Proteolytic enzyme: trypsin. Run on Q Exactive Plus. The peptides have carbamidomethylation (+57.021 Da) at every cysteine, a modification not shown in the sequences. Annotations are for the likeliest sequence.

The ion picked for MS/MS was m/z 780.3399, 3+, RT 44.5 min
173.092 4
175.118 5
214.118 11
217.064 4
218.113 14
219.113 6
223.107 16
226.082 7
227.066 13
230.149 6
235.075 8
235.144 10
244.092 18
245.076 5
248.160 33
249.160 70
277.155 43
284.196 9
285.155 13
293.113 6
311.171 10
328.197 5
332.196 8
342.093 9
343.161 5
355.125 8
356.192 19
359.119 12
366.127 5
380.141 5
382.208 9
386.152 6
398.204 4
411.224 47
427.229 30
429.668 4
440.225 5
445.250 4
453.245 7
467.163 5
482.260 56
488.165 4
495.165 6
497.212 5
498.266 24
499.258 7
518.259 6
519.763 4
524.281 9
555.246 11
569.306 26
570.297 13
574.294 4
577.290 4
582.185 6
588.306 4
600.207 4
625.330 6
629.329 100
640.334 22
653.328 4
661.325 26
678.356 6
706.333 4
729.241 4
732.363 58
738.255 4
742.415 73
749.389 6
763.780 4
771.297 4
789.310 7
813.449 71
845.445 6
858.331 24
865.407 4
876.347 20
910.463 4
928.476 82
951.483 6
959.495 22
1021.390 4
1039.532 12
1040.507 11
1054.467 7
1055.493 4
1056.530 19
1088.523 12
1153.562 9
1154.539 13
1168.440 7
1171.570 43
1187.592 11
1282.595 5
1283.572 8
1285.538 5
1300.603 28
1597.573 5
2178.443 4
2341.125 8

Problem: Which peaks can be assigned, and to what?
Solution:
217.064	internal SM(+15.99)-H2O
219.113	internal FA
227.066	internal ED-H2O
230.149	y(2)-H2O+
235.075	internal SM(+15.99)
244.092	internal DQ
245.076	internal ED
248.160	y(2)+
249.160	a(2)+
277.155	b(2)+
293.113	internal YE
332.196	internal ALF
359.119	internal DQD
366.127	internal YDS
411.224	y(3)+
482.260	y(4)+
488.165	internal EDQD
519.763	y(9)-H2O++
555.246	b(4)+
629.329	y(5)+
742.415	y(6)+
771.297	b(6)-H2O+
789.310	b(6)+
813.449	y(7)+
858.331	b(7)-H2O+
876.347	b(7)+
910.463	y(8)-H2O+
928.476	y(8)+
1021.390	b(8)-H2O+
1056.530	y(9)+
1153.562	y(10)-H2O+
1154.539	y(10)-NH3+
1168.440	b(9)+
1171.570	y(10)+
1282.595	y(11)-H2O+
1283.572	y(11)-NH3+
1300.603	y(11)+

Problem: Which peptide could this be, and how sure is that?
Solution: LYYDSM(+15.99)SYEDQDALFAYTK
Assignment confidence: almost certain, 99%

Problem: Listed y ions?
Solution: y2, y3, y4, y5, y6, y7, y8, y9, y10 and y11.

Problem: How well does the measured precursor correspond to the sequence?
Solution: The m/z calculates to 780.3402, so the error is -0.4 ppm.